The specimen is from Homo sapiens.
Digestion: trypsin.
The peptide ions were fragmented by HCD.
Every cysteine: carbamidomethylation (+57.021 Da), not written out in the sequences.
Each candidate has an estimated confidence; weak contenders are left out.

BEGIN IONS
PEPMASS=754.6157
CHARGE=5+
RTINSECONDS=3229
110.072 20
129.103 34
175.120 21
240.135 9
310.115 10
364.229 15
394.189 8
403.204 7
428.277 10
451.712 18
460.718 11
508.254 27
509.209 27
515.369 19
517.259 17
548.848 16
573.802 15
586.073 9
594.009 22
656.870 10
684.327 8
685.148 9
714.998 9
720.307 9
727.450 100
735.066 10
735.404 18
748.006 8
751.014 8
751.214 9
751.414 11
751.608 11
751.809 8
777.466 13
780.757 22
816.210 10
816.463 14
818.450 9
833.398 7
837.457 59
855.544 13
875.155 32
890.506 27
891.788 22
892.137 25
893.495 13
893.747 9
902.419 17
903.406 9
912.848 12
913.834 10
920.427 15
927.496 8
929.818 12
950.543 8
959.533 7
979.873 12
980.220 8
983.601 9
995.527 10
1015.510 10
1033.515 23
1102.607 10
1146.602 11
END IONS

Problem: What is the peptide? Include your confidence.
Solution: AQGHDPNLSLLLGIHSAQHPETQLDLQKPDVIKR (99%)

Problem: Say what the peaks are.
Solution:
175.120	y1
515.369	y4
727.450	y6
364.229	y6++
855.544	y7
428.277	y7++
983.601	y8
548.848	y9++
777.466	y13++
890.506	y15++
594.009	y15+++
735.066	y19+++
780.757	y20+++
818.450	y21+++
837.457	y22+++
875.155	y23+++
912.848	y24+++
950.543	y25+++
394.189	b4
509.209	b5
720.307	b7
833.398	b8
920.427	b9
460.718	b9++
1033.515	b10
517.259	b10++
1146.602	b11
573.802	b11++
995.527	b19++
891.788	b25+++
902.419	b9-H2O
903.406	b9-NH3
451.712	b9-H2O++
1015.510	b10-H2O
508.254	b10-H2O++
751.014	precursor-H2O^5
751.214	precursor-NH3^5
310.115	GHD internal
684.327	PETQLD internal
110.072	imm H
735.404	y19+++ iso1
751.414	precursor-NH3^5 iso1
751.608	precursor-NH3^5 iso2
751.809	precursor-NH3^5 iso3

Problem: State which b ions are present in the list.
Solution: b4, b5, b7, b8, b9, b10, b11, b19 and b25.